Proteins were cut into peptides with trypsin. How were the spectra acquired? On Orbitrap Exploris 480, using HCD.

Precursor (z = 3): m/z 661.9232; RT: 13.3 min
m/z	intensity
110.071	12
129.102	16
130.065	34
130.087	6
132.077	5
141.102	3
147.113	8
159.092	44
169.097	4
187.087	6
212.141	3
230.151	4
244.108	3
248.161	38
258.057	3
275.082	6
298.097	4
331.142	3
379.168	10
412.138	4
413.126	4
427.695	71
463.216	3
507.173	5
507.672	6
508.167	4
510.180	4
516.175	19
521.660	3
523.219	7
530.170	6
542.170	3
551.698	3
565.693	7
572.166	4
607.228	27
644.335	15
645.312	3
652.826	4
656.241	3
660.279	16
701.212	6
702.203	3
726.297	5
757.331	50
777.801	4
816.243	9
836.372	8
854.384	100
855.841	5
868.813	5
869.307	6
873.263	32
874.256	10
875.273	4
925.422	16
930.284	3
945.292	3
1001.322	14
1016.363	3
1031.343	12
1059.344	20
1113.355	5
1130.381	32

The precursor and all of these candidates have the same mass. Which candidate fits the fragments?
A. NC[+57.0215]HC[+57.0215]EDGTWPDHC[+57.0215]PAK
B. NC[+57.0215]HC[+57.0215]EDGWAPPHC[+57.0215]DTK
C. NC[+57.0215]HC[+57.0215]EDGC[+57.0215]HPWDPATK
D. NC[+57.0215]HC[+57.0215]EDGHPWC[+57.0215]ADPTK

Option B. Totals of matched b and y ions: 7 for A, 21 for B, 9 for C and 9 for D.

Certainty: 0.99
Labelled peaks: 110.071 = immonium H, 129.102 = y1-H2O+, 130.087 = y1-NH3+, 141.102 = AP-CO internal, 147.113 = y1+, 159.092 = immonium W, 169.097 = AP internal, 230.151 = y2-H2O+, 244.108 = GW internal, 248.161 = y2+, 258.057 = b2-NH3+, 275.082 = b2+, 298.097 = C[+57.0215]H internal, 379.168 = y6++, 412.138 = b3+, 413.126 = HC[+57.0215]D internal, 427.695 = y7++, 463.216 = y8++, 510.180 = PHC[+57.0215]D internal, 521.660 = b8-NH3++, 523.219 = y4+, 530.170 = b8++, 542.170 = HC[+57.0215]ED internal, 565.693 = b9++, 572.166 = b4+, 607.228 = PPHC[+57.0215]D internal, 656.241 = parent-NH3+++, 660.279 = y5+, 701.212 = b5+, 757.331 = y6+, 777.801 = y13-H2O++, 816.243 = b6+, 836.372 = y7-H2O+, 854.384 = y7+, 868.813 = b14++, 869.307 = b14++ isotope, 873.263 = b7+, 925.422 = y8+, 1031.343 = a8+, 1059.344 = b8+, 1113.355 = b9-NH3+, 1130.381 = b9+